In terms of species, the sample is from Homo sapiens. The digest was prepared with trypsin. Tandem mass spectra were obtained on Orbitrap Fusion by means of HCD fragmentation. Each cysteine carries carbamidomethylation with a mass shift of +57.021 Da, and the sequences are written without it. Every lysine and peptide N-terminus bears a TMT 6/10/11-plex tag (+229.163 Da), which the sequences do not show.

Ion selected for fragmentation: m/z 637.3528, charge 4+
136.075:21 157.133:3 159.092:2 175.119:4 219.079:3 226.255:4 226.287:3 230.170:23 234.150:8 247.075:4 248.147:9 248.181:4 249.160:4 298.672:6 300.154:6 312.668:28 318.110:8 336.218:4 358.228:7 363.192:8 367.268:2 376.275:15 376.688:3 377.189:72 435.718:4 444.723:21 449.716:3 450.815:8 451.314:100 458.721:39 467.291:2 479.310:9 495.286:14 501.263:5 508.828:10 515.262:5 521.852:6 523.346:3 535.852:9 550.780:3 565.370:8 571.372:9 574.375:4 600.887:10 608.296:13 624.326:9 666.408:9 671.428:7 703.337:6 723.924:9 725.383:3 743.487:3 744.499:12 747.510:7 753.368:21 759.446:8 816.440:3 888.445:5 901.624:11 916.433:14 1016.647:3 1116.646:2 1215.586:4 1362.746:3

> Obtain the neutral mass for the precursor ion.
In daltons, 2545.382, from (m/z − 1.00728) × 4.

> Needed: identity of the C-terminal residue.
Lysine, K.

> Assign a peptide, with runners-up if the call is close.
QHEEYIADMALDPAKK
Estimated probability: 0.99

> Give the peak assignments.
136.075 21 Imm-Y
157.133 3 unknown
159.092 2 unknown
175.119 4 unknown
219.079 3 internal DM-CO
226.255 4 unknown
226.287 3 unknown
230.170 23 tag ion
234.150 8 unknown
247.075 4 internal DM
248.147 9 b2 2+
248.181 4 unknown
249.160 4 unknown
298.672 6 unknown
300.154 6 internal IAD
312.668 28 b3 2+
318.110 8 internal ADM
336.218 4 unknown
358.228 7 b1
363.192 8 unknown
367.268 2 y2 2+
376.275 15 y1
376.688 3 unknown
377.189 72 b4 2+
435.718 4 unknown
444.723 21 unknown
449.716 3 b5-H2O 2+
450.815 8 unknown
451.314 100 y4 2+
458.721 39 b5 2+
467.291 2 a2
479.310 9 unknown
495.286 14 b2
501.263 5 unknown
508.828 10 y5 2+
515.262 5 b6 2+
521.852 6 unknown
523.346 3 unknown
535.852 9 unknown
550.780 3 b7 2+
565.370 8 y6 2+
571.372 9 unknown
574.375 4 unknown
600.887 10 y7 2+
608.296 13 b8 2+
624.326 9 b3
666.408 9 y8 2+
671.428 7 unknown
703.337 6 unknown
723.924 9 y9 2+
725.383 3 unknown
743.487 3 unknown
744.499 12 unknown
747.510 7 unknown
753.368 21 b4
759.446 8 y10 2+
816.440 3 unknown
888.445 5 a5
901.624 11 y4
916.433 14 b5
1016.647 3 y5
1116.646 2 unknown
1215.586 4 b8
1362.746 3 unknown

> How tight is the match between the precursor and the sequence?
The theoretical value, m/z 637.3528, yields a relative error of +0.1 ppm.

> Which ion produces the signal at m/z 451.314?
That peak, m/z 451.314, is y4 2+: the last 4 residues (PAKK), charge 2+.

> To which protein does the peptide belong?
WD repeat-containing protein 55 (WDR55, Q9H6Y2), residues 166 to 181.